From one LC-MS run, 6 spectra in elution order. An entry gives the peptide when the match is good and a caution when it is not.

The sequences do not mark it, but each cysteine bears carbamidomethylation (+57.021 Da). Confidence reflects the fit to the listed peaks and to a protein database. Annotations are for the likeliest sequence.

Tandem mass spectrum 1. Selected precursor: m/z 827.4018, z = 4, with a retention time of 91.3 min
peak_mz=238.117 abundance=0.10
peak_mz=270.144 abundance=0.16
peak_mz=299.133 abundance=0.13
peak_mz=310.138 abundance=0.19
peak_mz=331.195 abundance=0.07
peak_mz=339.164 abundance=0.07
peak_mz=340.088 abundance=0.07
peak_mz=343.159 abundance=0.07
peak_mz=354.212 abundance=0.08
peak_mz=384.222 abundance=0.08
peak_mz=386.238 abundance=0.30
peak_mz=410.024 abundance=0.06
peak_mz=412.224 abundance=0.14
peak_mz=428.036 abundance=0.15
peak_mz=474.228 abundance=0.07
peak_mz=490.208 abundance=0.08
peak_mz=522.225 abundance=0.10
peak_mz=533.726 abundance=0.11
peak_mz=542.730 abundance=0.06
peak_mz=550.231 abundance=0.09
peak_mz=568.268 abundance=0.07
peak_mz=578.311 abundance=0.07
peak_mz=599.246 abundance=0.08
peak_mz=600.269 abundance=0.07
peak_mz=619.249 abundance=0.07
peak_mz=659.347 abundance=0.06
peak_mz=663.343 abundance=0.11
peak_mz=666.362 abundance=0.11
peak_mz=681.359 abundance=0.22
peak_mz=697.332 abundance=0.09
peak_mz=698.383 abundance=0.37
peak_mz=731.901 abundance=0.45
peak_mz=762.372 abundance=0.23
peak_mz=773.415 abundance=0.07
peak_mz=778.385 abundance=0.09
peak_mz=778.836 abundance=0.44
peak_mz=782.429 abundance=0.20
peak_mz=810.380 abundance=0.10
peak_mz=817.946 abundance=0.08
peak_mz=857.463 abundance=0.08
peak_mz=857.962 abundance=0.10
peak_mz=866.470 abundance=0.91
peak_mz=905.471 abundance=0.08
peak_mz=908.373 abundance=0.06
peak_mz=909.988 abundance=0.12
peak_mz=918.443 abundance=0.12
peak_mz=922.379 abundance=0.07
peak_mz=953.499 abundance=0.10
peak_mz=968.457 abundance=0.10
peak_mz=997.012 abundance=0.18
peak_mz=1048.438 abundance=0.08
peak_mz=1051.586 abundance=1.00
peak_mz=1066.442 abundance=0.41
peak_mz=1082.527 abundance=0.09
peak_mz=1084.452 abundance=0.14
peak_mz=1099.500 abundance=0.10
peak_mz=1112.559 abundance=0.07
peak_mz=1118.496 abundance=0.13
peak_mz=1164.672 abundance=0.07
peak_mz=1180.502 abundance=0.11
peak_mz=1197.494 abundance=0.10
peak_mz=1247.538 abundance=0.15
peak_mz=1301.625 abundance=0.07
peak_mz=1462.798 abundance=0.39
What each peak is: y4 = 386.24, y7 +PSQ = 698.38, y10 +PQK = 1051.59, y11 +I = 1164.67, y14 +PSN = 1462.80, y14++ = 731.90, y15++ +T = 782.43, y16++ +A = 817.95, y17++ +P = 866.47, y18++ +S = 909.99, y19++ +S = 953.50, y20++ +S = 997.01, b3 +ATS[+79.9663] = 340.09, b5 +PL = 550.23, b11 = 1084.45, y7-NH3 = 681.36, y15-H2O++ = 773.42, y17-H2O++ = 857.46, y17-NH3++ = 857.96, b4-H3PO4 = 339.16, b6-H2O = 619.25, b9-H2O = 908.37, b11-H2O = 1066.44, b12-H2O = 1197.49, int(PAT) = 270.14, int(PSN) = 299.13, int(SSPA) = 343.16, int(PQK) = 354.21, int(PATPSN) = 568.27
Shortlist: {"ATS[+79.9663]PLSTSTASMVSSSPATPSNIPQKPSQPAAK": 0.80, "AT[+79.9663]SPLSTSTASMVSSSPATPSNIPQKPSQPAAK": 0.10}
Precursor neutral mass: 3305.578 Da

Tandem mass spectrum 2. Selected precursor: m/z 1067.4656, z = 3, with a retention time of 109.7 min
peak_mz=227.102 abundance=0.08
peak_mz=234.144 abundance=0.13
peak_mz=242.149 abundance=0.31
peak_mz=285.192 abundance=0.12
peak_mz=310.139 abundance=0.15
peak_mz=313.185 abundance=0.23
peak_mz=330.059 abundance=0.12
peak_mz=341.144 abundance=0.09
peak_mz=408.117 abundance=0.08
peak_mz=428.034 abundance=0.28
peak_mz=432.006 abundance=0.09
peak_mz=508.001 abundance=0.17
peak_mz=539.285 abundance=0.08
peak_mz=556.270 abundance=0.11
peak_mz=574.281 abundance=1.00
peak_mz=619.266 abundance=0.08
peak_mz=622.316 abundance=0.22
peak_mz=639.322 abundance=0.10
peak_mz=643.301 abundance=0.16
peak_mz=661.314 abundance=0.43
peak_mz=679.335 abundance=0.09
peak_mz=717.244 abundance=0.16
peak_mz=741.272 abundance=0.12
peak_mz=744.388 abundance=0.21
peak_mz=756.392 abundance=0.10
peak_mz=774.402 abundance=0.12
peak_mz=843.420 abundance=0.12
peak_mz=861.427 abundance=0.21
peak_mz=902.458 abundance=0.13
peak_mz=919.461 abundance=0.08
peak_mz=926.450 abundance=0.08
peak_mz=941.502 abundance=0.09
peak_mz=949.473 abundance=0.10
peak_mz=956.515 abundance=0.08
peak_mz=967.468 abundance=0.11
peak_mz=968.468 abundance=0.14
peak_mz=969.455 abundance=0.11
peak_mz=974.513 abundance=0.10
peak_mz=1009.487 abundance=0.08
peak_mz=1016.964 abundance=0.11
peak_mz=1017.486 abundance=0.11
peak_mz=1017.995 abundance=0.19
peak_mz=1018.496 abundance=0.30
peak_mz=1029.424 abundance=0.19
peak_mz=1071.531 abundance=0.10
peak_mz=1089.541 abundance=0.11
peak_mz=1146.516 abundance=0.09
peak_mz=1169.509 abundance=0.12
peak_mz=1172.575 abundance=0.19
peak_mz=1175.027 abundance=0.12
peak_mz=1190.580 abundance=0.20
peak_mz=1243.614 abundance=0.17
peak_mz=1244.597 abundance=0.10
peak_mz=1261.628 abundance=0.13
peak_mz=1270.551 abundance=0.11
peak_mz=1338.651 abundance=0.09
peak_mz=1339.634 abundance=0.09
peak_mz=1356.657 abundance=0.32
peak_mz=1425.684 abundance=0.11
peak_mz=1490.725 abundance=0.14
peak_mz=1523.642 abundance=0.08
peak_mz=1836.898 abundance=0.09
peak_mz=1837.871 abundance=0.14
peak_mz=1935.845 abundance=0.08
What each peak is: y2 +SK = 234.14, y6 = 574.28, y7 +S = 661.31, y8 +L = 774.40, y9 +S = 861.43, y10 +L = 974.51, y11 +D = 1089.54, y12 +T = 1190.58, y13 +A = 1261.63, b3 +AGL = 242.15, b4 +A = 313.19, b6 +PE = 539.29, y6-H2O = 556.27, y7-H2O = 643.30, y8-H2O = 756.39, y9-H2O = 843.42, y10-H2O = 956.52, y11-H2O = 1071.53, y12-H2O = 1172.58, y13-H2O = 1243.61, y13-NH3 = 1244.60, b7-H3PO4 = 622.32, b10-H3PO4 = 949.47, b10-H2O = 1029.42, a4 = 285.19, int(PE) = 227.10, int(PGGE) = 341.14, int(PET[+79.9663]) = 408.12
Shortlist: {"AGLAPET[+79.9663]PETPAGAS[+79.9663]ETAQATDLSLSPGGESK": 0.25, "AGLAPET[+79.9663]PET[+79.9663]PAGASETAQATDLSLSPGGESK": 0.25, "AGLAPET[+79.9663]PETPAGASET[+79.9663]AQATDLSLSPGGESK": 0.15, "AGLAPETPET[+79.9663]PAGAS[+79.9663]ETAQATDLSLSPGGESK": 0.10}
Precursor neutral mass: 3199.375 Da

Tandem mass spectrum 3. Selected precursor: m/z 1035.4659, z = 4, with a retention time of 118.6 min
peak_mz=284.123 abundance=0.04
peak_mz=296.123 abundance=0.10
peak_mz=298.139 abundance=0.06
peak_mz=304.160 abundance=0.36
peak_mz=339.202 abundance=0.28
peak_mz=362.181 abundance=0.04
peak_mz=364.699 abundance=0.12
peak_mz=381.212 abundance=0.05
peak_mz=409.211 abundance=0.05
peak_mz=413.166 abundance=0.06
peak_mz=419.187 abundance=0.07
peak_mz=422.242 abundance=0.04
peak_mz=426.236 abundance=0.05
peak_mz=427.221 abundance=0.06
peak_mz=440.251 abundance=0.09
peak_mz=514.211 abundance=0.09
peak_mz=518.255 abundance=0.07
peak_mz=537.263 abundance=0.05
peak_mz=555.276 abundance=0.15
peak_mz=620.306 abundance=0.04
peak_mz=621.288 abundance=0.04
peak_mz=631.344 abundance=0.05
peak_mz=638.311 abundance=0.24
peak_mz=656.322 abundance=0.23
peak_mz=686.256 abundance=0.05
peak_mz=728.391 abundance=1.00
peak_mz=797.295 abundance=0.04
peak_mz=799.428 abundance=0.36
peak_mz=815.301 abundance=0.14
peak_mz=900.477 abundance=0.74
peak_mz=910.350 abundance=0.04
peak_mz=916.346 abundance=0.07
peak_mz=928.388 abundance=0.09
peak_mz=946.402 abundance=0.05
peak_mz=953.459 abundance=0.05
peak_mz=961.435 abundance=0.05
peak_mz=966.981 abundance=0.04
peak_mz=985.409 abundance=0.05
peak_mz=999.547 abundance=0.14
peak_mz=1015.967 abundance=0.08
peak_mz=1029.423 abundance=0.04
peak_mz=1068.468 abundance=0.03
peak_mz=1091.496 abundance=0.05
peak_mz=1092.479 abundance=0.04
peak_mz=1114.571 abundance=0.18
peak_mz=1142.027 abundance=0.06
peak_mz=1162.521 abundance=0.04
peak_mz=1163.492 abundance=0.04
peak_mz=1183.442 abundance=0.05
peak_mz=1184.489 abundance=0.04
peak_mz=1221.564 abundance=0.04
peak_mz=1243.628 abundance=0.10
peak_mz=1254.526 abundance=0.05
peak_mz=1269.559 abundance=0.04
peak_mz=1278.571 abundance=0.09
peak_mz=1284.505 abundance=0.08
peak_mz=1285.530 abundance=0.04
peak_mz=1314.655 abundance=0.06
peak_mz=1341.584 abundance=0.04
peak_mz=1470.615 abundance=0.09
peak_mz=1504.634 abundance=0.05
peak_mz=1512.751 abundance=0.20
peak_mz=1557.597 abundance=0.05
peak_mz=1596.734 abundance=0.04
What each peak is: y2 +ER = 304.16, y3 +D = 419.19, y4 +V = 518.26, y5 +L = 631.34, y6 +P = 728.39, y6++ = 364.70, y7 +A = 799.43, y8 +T = 900.48, y9 +V = 999.55, y10 +D = 1114.57, y11 +E = 1243.63, y12 +A = 1314.66, y14 +PT = 1512.75, y20++ = 1091.50, y21++ +T = 1142.03, y24++ +GSE = 1278.57, b4 = 427.22, b5 +Q = 555.28, b6 +T = 656.32, b9 +PAE = 953.46, b13 = 1341.58, b14 +E = 1470.62, y24-H2O++ = 1269.56, b3-H2O = 296.12, b4-H2O = 409.21, b5-H2O = 537.26, b6-H2O = 638.31, b29-NH3++ = 1504.63, int(PAE) = 298.14, int(PLQ) = 339.20, int(PAED) = 413.17, int(SPLQ) = 426.24, int(PLQT) = 440.25, int(PTAED) = 514.21
Shortlist: {"ESPLQTPAEDGSEELGSETSDAKST[+79.9663]PTAEDVTAPLVDER": 0.50, "ESPLQTPAEDGSEELGSETSDAKS[+79.9663]TPTAEDVTAPLVDER": 0.30, "ESPLQTPAEDGSEELGSETS[+79.9663]DAKSTPTAEDVTAPLVDER": 0.20}
Precursor neutral mass: 4137.834 Da

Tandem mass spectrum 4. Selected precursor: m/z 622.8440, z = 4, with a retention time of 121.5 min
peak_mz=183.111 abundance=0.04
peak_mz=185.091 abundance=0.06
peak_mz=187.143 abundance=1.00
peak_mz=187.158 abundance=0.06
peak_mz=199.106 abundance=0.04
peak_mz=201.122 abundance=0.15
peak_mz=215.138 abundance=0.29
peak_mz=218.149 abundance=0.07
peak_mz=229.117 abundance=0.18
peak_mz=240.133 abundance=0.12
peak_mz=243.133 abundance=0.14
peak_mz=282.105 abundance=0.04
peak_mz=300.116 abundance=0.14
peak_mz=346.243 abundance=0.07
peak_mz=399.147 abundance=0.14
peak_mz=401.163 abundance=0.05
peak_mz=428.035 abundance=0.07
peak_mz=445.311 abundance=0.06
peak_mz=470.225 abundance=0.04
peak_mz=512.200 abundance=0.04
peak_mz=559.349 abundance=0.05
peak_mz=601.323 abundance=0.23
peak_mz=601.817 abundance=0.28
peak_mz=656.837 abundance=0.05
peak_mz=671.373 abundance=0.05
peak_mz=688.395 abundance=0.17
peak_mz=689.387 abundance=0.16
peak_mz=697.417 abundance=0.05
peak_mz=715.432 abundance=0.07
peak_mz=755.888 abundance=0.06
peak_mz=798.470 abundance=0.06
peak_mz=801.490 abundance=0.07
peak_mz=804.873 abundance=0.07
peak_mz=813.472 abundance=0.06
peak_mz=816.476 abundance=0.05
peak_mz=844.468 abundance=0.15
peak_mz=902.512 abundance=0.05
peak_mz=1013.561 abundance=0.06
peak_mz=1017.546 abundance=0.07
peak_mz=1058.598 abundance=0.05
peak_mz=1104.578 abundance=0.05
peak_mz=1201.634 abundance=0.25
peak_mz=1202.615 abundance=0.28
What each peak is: y2 +AK = 218.15, y3 +K = 346.24, y4 +V = 445.31, y5 +N = 559.35, y6 +E = 688.40, y8 +TI = 902.51, y9 +D = 1017.55, y10 +S = 1104.58, y11 +P = 1201.63, y11++ = 601.32, b2 +TL = 215.14, b7 = 715.43, b8 +T = 816.48, b10 +LE = 1058.60, y2-NH3 = 201.12, y6-NH3 = 671.37, y12-H2O++ = 656.84, b7-H2O = 697.42, b8-H2O = 798.47, a2 = 187.14, int(PS) = 185.09, int(EV) = 229.12, int(LE) = 243.13, int(PSD-H2O) = 282.11, int(PSD) = 300.12, int(PSDT) = 401.16
Shortlist: {"TLTGKTITLEVEPSDTIENVKAK via the M+1 peak": 0.90}
Molecular formula: C108H187N27O39
Precursor neutral mass: 2487.347 Da (M+1 peak)

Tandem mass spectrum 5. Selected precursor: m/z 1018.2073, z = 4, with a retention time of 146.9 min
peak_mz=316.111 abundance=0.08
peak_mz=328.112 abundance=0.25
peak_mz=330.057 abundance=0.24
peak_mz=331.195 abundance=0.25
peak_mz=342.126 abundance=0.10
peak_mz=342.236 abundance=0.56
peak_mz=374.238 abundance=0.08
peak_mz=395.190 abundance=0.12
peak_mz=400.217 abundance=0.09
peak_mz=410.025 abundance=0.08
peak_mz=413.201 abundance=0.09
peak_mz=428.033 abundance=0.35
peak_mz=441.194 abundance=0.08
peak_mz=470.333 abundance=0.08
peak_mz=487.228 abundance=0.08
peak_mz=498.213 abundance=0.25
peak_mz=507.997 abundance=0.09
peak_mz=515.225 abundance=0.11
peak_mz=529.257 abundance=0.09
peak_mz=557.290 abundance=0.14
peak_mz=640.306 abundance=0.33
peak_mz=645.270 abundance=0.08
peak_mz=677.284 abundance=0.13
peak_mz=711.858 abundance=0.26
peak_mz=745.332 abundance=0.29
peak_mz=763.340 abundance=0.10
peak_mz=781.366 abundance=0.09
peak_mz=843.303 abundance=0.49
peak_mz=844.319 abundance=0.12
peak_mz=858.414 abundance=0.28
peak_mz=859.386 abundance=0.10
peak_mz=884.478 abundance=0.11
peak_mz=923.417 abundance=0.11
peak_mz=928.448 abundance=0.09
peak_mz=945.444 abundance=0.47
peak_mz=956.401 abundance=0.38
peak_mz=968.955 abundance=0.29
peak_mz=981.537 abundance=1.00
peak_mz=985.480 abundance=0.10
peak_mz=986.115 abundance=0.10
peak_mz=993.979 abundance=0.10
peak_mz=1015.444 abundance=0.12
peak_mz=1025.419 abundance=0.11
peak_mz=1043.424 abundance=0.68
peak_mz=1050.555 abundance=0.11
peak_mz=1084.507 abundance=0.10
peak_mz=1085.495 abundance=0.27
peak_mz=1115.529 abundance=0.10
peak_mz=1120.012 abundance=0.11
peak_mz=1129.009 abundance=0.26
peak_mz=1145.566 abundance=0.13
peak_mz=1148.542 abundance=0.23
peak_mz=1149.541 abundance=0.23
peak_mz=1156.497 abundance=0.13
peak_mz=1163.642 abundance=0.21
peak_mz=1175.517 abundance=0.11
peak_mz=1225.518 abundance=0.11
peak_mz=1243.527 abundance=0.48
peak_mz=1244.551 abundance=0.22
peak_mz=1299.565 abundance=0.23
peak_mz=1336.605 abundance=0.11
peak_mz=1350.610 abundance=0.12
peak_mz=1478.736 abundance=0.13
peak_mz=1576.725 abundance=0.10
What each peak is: y3 +PSK = 331.20, y7 = 843.30, y8 +L = 956.40, y9 +S = 1043.42, y10 +L = 1156.50, y11 +S = 1243.53, b5 = 515.23, b7 +TE = 745.33, b10 +QYL = 1149.54, b18++ = 1085.50, b19++ +S = 1129.01, b22++ +PED = 1299.57, b30+++ = 1148.54, y4-H3PO4 = 400.22, y5-H3PO4 = 529.26, y8-H3PO4 = 858.41, y9-H3PO4 = 945.44, y9-H2O = 1025.42, y11-H3PO4 = 1145.57, y11-H2O = 1225.52, y12-H2O++ = 677.28, b19-H2O++ = 1120.01, a5 = 487.23, int(PED) = 342.13, int(PEVS) = 413.20
Shortlist: {"SPCGLTEQYLHTDRWPEVSPEDTQSLSLSEES[+79.9663]PSK": 0.85}
Molecular formula: C170H262N45O67PS
Precursor neutral mass: 4068.800 Da

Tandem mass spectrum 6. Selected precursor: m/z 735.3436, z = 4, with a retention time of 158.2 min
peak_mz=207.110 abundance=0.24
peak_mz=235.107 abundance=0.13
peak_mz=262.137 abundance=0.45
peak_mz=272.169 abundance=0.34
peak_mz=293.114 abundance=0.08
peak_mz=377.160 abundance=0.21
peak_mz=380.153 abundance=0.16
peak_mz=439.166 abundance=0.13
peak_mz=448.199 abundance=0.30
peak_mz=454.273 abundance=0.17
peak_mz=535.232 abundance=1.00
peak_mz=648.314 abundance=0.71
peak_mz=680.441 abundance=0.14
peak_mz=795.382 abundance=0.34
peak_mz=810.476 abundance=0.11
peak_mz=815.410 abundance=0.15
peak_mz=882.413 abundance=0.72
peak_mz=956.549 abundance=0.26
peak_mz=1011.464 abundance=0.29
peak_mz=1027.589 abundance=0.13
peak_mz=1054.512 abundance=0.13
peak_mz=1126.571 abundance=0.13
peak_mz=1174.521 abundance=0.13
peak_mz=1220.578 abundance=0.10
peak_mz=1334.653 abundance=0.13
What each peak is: y2 +DK = 262.14, y3 +D = 377.16, y4 +A = 448.20, y5 +S = 535.23, y6 +L = 648.31, y7 +F = 795.38, y8 +S = 882.41, y9 +E = 1011.46, y10 +Y = 1174.52, b3 +VLS[+79.9663] = 380.15, b10 = 1220.58, b7-H3PO4 = 815.41, int(AY-CO) = 207.11, int(AY) = 235.11
Shortlist: {"VLS[+79.9663]PLRS[+79.9663]PPLIGSESAYESFLSADDK": 0.90}
Molecular formula: C124H198N30O48P2
Precursor neutral mass: 2937.345 Da

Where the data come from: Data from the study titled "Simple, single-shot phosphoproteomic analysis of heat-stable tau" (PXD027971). The study covers Macaca mulatta and Rattus norvegicus. Recorded for this sample: material: dorsolateral prefrontal cortex; time: 28.6 years of age; age group: aged; extract: heat-stable fraction, TiO2 phosphopeptide enrichment. Enzyme used for proteolysis: trypsin. Acquisition was done on Q Exactive.